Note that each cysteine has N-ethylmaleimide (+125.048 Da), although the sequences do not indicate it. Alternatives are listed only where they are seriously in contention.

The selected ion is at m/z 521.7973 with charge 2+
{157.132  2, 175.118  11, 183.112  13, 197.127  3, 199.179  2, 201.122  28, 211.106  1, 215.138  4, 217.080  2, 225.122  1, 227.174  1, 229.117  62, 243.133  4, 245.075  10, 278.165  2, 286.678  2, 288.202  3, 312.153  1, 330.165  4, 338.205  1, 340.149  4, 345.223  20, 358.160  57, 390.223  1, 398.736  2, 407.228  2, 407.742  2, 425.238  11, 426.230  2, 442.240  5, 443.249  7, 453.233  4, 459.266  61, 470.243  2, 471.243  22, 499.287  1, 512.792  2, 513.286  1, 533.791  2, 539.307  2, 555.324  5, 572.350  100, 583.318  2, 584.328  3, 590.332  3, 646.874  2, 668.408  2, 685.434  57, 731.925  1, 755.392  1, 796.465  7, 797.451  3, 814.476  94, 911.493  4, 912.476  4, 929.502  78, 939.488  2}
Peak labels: 175.118 = y1; 288.202 = y2; 345.223 = y3; 459.266 = y4; 572.350 = y5; 286.678 = y5^2+; 685.434 = y6; 814.476 = y7; 407.742 = y7^2+; 929.502 = y8; 229.117 = b2; 358.160 = b3; 471.243 = b4; 584.328 = b5; 755.392 = b7; 442.240 = y4-NH3; 555.324 = y5-NH3; 278.165 = y5-NH3^2+; 668.408 = y6-NH3; 796.465 = y7-H2O; 797.451 = y7-NH3; 398.736 = y7-H2O^2+; 911.493 = y8-H2O; 912.476 = y8-NH3; 211.106 = b2-H2O; 340.149 = b3-H2O; 453.233 = b4-H2O; 201.122 = a2; 330.165 = a3; 443.249 = a4; 512.792 = precursor-H2O^2+; 513.286 = precursor-NH3^2+; 199.179 = int LL-CO; 215.138 = int EL-CO; 217.080 = int DE-CO; 225.122 = int EL-H2O; 227.174 = int LL; 243.133 = int EL; 245.075 = int DE
Leading candidate: LDELLNGIR 99%
Mods: none; Elemental formula: C45H79N13O15; Monoisotopic mass: 1041.5819 Da; Error: -1.7 ppm; Intensity explained: 93%; Backbone bonds with an ion: 8 of 8; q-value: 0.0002; Order not fixed by the main ion series: none

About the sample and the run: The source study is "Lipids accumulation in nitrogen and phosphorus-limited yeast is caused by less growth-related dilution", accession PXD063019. Species listed for the study: Yarrowia lipolytica and Rhodotorula toruloides. The sample: strain: IFO0880; material: cells; method: label-free data-dependent acquisition, Orbitrap Fusion Lumos. The proteins had been digested by trypsin. These are HCD spectra.